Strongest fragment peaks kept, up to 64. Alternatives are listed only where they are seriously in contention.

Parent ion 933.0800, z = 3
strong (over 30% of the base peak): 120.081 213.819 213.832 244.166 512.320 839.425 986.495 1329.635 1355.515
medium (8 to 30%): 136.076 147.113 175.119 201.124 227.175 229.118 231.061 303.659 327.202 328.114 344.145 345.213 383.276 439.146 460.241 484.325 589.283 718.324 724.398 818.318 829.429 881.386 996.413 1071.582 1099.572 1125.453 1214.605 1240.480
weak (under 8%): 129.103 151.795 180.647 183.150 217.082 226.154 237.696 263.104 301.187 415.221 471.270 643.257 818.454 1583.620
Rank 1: RILEPDDFLDDLDDEDYEEDTPK
Confidence in the match: 0.99
Alternatives: none in contention
Molecular formula: C120H177N27O50
Precursor mass error: +1.6 ppm
Explained intensity: 77%
Bond coverage: 19 of 22
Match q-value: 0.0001
Residues whose order the peaks leave open: R1-L3, P5-D6
Peaks accounted for: imm F (120.08), y1-H2O (129.10), imm Y (136.08), y1 (147.11), LD-CO internal (201.12), DT internal (217.08), y2-H2O (226.15), IL internal (227.18), LD internal (229.12), DD internal (231.06), y2 (244.17), DF internal (263.10), y3-H2O (327.20), PDD internal (328.11), LDD internal (344.15), y3 (345.21), b3 (383.28), y4 (460.24), a4 (484.33), b4 (512.32), y5 (589.28), y6 (718.32), b6 (724.40), b7 (839.43), y7 (881.39), b8 (986.50), y8 (996.41), a9 (1071.58), b9 (1099.57), y9 (1125.45), b10 (1214.61), y10 (1240.48), b11 (1329.64), y11 (1355.52), y13 (1583.62)

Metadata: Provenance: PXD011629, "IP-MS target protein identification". Conditions of this sample: material: SDS-PAGE gel band of immunoprecipitate; treatment: immunoprecipitation with monoclonal antibody; extract: antibody pull-down, in-gel digest. Digested with trypsin. MS/MS fragmentation: HCD.